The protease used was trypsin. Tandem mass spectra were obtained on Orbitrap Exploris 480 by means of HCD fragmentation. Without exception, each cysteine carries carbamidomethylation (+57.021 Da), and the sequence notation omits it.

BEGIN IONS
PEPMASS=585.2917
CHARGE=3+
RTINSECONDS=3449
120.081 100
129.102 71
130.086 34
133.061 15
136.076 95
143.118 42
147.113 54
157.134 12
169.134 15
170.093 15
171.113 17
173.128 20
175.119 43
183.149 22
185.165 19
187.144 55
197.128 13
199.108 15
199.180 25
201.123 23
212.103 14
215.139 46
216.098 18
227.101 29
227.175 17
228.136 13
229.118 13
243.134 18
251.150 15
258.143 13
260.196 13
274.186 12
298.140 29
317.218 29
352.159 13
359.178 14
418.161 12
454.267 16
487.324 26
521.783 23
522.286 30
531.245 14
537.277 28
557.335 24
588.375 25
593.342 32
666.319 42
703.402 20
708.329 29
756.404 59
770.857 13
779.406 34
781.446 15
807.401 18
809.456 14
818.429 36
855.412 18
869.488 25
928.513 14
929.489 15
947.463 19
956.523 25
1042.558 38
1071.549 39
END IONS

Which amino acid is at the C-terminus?
Residue: lysine (K).

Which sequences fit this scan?
NELHVDVEDDTGIGIK (0.99)

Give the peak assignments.
147.113,y1
260.196,y2
317.218,y3
487.324,y5
588.375,y6
703.402,y7
818.429,y8
947.463,y9
708.329,b6
807.401,b7
129.102,y1-H2O
130.086,y1-NH3
216.098,a2
779.406,a7

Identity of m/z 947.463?
Ion y9 is the peak at m/z 947.463: the last 9 residues (EDDTGIGIK), charge 1+.

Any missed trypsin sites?
Missed sites: 0.